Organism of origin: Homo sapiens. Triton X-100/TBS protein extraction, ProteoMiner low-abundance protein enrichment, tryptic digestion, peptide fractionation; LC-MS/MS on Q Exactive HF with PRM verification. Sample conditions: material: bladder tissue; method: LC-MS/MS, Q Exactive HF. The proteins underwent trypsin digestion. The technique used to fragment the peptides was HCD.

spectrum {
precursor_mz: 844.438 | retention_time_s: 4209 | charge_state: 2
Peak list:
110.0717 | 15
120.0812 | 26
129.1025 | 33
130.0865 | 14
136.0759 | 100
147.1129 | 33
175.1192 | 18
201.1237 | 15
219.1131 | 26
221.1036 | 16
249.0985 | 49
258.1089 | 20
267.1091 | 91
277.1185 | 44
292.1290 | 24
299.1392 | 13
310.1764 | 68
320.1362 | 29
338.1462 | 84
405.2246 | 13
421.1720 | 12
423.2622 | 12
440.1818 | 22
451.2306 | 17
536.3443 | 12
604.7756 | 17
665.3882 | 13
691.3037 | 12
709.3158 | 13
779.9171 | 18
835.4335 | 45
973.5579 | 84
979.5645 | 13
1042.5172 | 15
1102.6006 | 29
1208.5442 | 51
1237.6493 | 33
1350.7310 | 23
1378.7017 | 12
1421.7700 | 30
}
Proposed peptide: EHAIEEWKELIYK
Probability: 99%
Mods: none
Molecular formula: C79H118N18O23
Theoretical neutral mass: 1686.8617 Da
Intensity explained: 63%
Precursor neutral mass: 1686.861 Da
Stretches of unproven order: W7-K8
Fragment annotation:
mz,ion
136.0759,Y immonium
267.1091,b2
338.1462,b3
310.1764,y2
249.0985,b2-H2O
835.4335,prec-H2O++
129.1025,y1-H2O
1237.6493,y9
147.1129,y1
1421.7700,y11
320.1362,b3-H2O
1350.7310,y10
779.9171,y12++
451.2306,b4
110.0717,H immonium
130.0865,y1-NH3
709.3158,b6
665.3882,y5
979.5645,y7
536.3443,y4
691.3037,b6-H2O
1378.7017,b11
423.2622,y3